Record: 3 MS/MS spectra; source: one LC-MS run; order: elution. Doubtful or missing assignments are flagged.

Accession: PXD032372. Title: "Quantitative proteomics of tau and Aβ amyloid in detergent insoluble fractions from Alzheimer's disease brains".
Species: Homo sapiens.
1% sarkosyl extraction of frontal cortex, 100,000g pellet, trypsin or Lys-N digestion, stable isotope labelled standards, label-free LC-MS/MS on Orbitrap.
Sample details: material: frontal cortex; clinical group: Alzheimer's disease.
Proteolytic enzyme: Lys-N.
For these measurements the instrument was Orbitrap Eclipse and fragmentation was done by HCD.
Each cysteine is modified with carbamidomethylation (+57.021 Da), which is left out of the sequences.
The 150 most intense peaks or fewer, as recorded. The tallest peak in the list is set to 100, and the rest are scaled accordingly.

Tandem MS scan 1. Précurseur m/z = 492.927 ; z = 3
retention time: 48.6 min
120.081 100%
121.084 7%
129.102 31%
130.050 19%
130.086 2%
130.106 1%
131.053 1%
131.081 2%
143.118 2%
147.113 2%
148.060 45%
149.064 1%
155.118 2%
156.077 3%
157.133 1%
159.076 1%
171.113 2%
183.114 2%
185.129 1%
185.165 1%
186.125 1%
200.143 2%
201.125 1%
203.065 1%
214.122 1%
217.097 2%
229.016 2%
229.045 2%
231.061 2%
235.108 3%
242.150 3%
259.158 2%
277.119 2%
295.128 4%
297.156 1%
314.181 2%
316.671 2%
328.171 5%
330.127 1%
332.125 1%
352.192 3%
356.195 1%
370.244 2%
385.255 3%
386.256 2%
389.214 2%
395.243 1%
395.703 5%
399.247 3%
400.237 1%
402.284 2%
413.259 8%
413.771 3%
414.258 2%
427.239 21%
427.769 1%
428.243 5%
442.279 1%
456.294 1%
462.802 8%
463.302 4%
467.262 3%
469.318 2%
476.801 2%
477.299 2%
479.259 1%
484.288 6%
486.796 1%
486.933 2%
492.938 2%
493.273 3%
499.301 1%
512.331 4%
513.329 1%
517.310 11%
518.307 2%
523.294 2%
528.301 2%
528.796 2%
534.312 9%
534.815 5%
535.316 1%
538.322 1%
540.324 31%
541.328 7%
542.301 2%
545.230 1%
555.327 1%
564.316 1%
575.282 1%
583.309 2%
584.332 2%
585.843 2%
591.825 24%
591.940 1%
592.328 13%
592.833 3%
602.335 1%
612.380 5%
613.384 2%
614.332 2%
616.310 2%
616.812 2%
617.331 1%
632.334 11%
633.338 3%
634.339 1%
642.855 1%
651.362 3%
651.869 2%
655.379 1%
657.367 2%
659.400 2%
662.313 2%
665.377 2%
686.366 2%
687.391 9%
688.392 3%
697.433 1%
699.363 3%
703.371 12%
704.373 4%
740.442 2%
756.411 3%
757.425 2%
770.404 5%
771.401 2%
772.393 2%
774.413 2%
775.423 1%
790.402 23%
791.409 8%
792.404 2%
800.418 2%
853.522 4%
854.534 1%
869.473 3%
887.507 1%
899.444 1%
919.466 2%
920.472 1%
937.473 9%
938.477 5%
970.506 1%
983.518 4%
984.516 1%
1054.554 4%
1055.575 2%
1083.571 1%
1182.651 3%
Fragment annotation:
mz,ion
148.060,y(1)
295.128,y(2)
200.143,b(2)
314.181,b(3)
484.288,b(5)
612.380,b(6)
740.442,b(8)
853.522,b(9)
476.801,b(10)++
534.312,b(11)++
1182.651,b(12)
591.825,b(12)++
130.050,y(1)-H2O
277.119,y(2)-H2O
183.114,b(2)-NH3
297.156,b(3)-NH3
395.243,b(4)-H2O
467.262,b(5)-NH3
583.309,b(12)-NH3++
456.294,a(5)
143.118,internal VA-CO
171.113,internal VA
203.065,internal DD-CO
231.061,internal DD
242.150,internal AGL
330.127,internal VDD
356.195,internal ANVA
370.244,internal VAKA
120.081,imm F
121.084,imm F isotope
131.053,y(1)-H2O isotope
149.064,y(1) isotope
477.299,b(10)++ isotope
534.815,b(11)++ isotope
535.316,b(11)++ 2nd isotope
592.328,b(12)++ isotope
592.833,b(12)++ 2nd isotope
613.384,b(6) isotope
Hits: {"KANVAKAGLVDDFE": "99%"}
Bond coverage: 10 of 13; Protein's organism: Homo sapiens

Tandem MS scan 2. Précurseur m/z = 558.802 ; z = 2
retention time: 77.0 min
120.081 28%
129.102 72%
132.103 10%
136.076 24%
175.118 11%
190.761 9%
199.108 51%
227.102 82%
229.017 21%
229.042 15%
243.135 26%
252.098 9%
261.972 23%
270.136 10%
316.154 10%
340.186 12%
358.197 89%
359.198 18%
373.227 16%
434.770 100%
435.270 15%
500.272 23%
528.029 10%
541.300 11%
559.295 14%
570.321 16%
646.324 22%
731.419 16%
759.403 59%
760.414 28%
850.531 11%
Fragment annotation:
mz,ion
132.103,y(1)
358.197,y(3)
373.227,b(3)
646.324,b(6)
759.403,b(7)
243.135,y(2)-H2O
340.186,y(3)-H2O
359.198,y(3) isotope
Hits: {"KMISDAIPEL": "90%"}
Bond coverage: 4 of 9; Protein's organism: Homo sapiens

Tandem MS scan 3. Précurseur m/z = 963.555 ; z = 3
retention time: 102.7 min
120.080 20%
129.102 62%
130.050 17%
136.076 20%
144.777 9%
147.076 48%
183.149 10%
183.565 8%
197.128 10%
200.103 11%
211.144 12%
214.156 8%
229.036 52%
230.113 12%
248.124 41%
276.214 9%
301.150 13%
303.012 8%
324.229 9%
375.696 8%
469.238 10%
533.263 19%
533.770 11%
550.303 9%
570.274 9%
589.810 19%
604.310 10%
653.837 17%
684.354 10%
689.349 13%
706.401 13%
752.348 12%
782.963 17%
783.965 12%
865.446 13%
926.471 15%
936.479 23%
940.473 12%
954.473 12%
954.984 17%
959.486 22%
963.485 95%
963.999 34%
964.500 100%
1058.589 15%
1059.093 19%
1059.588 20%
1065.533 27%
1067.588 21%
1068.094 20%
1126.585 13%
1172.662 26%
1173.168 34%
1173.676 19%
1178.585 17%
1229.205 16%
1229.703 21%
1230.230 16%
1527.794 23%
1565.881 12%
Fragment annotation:
mz,ion
147.076,y(1)
248.124,y(2)
782.963,b(14)++
1067.588,b(19)++
1172.662,b(21)++
1229.205,b(22)++
130.050,y(1)-NH3
230.113,y(2)-H2O
301.150,y(3)-H2O
211.144,b(2)-NH3
324.229,b(3)-NH3
1058.589,b(19)-H2O++
570.274,internal PEELT
136.076,imm Y
1059.093,b(19)-H2O++ isotope
1059.588,b(19)-H2O++ 2nd isotope
1068.094,b(19)++ isotope
1173.168,b(21)++ isotope
1173.676,b(21)++ 2nd isotope
1229.703,b(22)++ isotope
Hits: {"KVLVAQHDVYKGLLPEELTPLILATQ": "60%"}